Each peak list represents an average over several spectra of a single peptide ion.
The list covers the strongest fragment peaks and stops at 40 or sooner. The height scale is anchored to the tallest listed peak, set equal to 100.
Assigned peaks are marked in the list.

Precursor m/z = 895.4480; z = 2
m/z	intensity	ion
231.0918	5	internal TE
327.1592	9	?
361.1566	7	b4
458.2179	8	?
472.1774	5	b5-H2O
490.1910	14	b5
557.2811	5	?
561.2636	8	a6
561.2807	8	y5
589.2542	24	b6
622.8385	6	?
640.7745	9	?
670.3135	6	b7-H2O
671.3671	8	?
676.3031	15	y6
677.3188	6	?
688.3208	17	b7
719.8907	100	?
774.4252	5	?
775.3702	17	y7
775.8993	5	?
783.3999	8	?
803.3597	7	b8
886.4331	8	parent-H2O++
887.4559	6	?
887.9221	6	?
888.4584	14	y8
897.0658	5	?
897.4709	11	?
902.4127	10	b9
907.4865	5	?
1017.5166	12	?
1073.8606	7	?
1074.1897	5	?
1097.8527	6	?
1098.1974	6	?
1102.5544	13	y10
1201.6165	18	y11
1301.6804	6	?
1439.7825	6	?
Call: MGATEVVDVLVDEDAVK
Est. probability: 0.99
Modifications: none
Explained intensity: 44%
Bonds covered: 9 of 16
Stretches of unproven order: M1-T4, E13-K17

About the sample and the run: In terms of species, the sample is from Zea mays. Fragmentation: CID.